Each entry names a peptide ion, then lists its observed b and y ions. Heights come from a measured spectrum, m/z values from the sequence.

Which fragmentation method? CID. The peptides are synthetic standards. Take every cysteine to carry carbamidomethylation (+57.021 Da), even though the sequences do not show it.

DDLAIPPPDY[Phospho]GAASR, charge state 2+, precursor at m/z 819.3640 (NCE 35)
1376.58 (3) b13
1110.46 (100) y10
1013.41 (2) y9
934.45 (2) b9
761.85 (2) y14++
704.28 (2) y6
647.79 (2) y12++
625.32 (1) b6
612.28 (4) y11++
555.73 (13) y10++
528.27 (31) b5
415.18 (21) b4
344.15 (9) b3

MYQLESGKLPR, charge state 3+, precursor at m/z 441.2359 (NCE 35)
657.40 (1) y6
595.83 (60) y10++
514.30 (100) y9++
450.27 (18) y8++
423.17 (5) b3
393.73 (4) y7++
385.26 (2) y3
329.21 (6) y6++
295.11 (10) b2
272.17 (1) y2

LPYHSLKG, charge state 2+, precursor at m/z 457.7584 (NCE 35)
801.43 (14) y7
711.38 (15) b6
704.37 (22) y6
598.30 (5) b5
541.31 (10) y5
511.27 (6) b4
420.24 (62) b7++
404.25 (20) y4
401.22 (100) y7++
374.21 (11) b3
356.19 (6) b6++
352.69 (16) y6++
317.22 (7) y3
271.16 (4) y5++
211.14 (7) b2
204.13 (5) y2
202.63 (1) y4++

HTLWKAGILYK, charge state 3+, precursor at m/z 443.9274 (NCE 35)
792.50 (5) y7
666.37 (33) b5
664.40 (100) y6
596.86 (81) y10++
593.37 (100) y5
592.33 (38) b10++
546.33 (29) y9++
538.28 (43) b4
536.34 (19) y4
510.80 (19) b9++
489.79 (19) y8++
423.26 (38) y3
397.72 (10) b7++
396.75 (14) y7++
369.21 (29) b6++
352.20 (14) b3
333.69 (10) b5++
332.71 (38) y6++
310.18 (19) y2
239.11 (24) b2
147.11 (14) y1

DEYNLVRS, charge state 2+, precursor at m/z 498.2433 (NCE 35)
890.44 (6) b7
751.41 (59) y6
734.34 (29) b6
635.27 (29) b5
588.35 (33) y5
522.18 (8) b4
474.30 (20) y4
445.72 (100) b7++
440.73 (3) y7++
408.14 (13) b3
376.21 (9) y6++
361.22 (47) y3
294.68 (10) y5++
262.15 (44) y2
245.08 (39) b2

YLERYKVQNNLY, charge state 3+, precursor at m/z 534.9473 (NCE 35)
711.38 (100) b11++
663.84 (2) y10++
654.84 (13) b10++
523.25 (2) y4
427.23 (1) b6++
182.08 (10) y1

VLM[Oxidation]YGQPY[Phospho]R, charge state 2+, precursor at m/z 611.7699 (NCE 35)
1048.42 (8) b8
1010.38 (17) y7
863.34 (63) y6
805.39 (3) b7
708.34 (41) b6
700.28 (45) y5
643.26 (3) y4
580.28 (77) b5
562.24 (32) y8++
523.26 (14) b4
515.20 (100) y3
505.69 (50) y7++
432.18 (2) y6++
418.15 (5) y2
360.20 (28) b3
213.16 (5) b2
175.12 (3) y1

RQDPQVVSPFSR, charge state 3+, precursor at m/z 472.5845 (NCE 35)
910.47 (2) b8
823.44 (7) b7
791.44 (9) y7
724.37 (33) b6
692.37 (41) y6
630.32 (1) y11++
625.31 (31) b5
621.32 (1) b11++
593.30 (73) y5
577.80 (1) b10++
508.78 (17) y9++
506.27 (52) y4
504.27 (1) b9++
460.25 (3) y8++
455.74 (95) b8++
412.22 (100) b7++
409.22 (7) y3
400.19 (17) b3
396.22 (9) y7++
362.69 (53) b6++
346.69 (18) y6++
313.16 (12) b5++
297.16 (21) y5++
285.17 (1) b2
262.15 (2) y2
253.64 (16) y4++
249.13 (1) b4++
175.12 (2) y1

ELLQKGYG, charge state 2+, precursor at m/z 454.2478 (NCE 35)
669.39 (3) b6
665.36 (38) y6
612.37 (2) b5
552.28 (83) y5
484.28 (2) b4
424.22 (100) y4
416.73 (16) b7++
389.73 (3) y7++
356.22 (6) b3
333.18 (70) y6++
296.12 (13) y3
276.64 (3) y5++
243.13 (16) b2
239.10 (17) y2

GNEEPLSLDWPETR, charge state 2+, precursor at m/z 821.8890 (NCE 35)
1468.66 (2) b13
1367.61 (3) b12
1342.66 (6) y11
1213.62 (100) y10
1141.52 (48) b10
1116.57 (4) y9
1003.48 (28) y8
955.44 (18) b9
916.45 (19) y7
840.41 (12) b8
803.37 (39) y6
793.38 (2) y13++
736.36 (4) y12++
727.33 (11) b7
688.34 (33) y5
671.84 (6) y11++
640.29 (11) b6
607.31 (18) y10++
527.21 (1) b5
502.26 (71) y4
430.16 (10) b4
405.21 (1) y3
301.11 (2) b3
276.17 (7) y2

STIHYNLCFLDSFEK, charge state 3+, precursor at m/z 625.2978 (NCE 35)
1136.52 (13) b9
1045.47 (19) y8
989.45 (24) b8
893.93 (2) y14++
885.44 (100) y7
864.39 (20) b14++
843.40 (10) y13++
829.42 (32) b7
799.87 (3) b13++
786.86 (4) y12++
738.37 (82) y6
726.33 (5) b12++
718.33 (2) y11++
716.34 (12) b6
682.82 (14) b11++
602.29 (7) b5
579.78 (8) y9++
568.76 (67) b9++
523.24 (52) y8++
510.26 (34) y4
495.23 (54) b8++
443.22 (29) y7++
439.23 (4) b4
423.22 (11) y3
415.21 (22) b7++
369.69 (8) y6++
358.67 (1) b6++
276.16 (4) y2

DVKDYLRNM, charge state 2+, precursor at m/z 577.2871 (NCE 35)
939.47 (9) y7
890.47 (4) b7
811.38 (66) y6
734.37 (3) b6
696.35 (30) y5
621.29 (3) b5
533.29 (12) y4
519.77 (100) y8++
502.76 (6) b8++
470.24 (86) y7++
458.22 (11) b4
445.74 (4) b7++
420.20 (10) y3
343.20 (3) b3
264.10 (2) y2
215.10 (2) b2